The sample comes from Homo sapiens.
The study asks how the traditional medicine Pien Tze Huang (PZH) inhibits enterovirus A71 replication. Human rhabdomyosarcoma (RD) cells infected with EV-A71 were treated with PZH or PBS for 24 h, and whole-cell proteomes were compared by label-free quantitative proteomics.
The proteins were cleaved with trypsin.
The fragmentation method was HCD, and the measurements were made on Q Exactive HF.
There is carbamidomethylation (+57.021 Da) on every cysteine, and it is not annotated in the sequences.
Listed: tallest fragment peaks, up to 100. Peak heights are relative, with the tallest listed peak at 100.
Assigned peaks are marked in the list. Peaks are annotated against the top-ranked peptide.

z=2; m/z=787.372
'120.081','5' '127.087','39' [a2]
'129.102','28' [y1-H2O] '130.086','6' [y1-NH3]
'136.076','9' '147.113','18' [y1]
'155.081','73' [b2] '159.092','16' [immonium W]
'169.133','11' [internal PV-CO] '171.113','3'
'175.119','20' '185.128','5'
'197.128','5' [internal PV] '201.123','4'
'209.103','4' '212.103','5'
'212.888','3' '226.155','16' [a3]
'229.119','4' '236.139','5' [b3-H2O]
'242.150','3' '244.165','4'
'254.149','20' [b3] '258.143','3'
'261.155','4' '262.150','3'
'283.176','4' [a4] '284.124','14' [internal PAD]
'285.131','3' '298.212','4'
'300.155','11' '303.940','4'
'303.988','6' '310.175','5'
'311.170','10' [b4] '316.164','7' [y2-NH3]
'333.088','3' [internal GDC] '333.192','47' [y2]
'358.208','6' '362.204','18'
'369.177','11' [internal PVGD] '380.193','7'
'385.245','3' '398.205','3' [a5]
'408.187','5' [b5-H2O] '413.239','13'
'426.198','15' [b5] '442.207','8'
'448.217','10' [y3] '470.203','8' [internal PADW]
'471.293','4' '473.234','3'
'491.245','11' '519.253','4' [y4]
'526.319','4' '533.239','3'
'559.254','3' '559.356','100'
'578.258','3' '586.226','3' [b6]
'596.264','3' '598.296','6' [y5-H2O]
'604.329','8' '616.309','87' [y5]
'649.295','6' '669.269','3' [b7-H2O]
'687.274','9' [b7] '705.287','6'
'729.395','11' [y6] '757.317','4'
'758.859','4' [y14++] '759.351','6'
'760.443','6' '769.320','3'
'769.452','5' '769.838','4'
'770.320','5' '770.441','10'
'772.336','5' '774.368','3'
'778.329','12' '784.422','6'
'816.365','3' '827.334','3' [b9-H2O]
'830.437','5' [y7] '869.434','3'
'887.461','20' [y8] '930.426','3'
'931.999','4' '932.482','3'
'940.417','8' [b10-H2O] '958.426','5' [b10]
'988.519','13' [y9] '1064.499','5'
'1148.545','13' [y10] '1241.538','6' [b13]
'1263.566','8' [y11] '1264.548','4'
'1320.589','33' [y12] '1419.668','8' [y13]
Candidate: GPVGDCTGTLPADWK
Posterior probability: 0.99
Modifications: only the fixed ones; Chemical formula: C68H104N18O23S; Matched intensity: 60%; Cleavages seen: 14 of 14; Taxon: Homo sapiens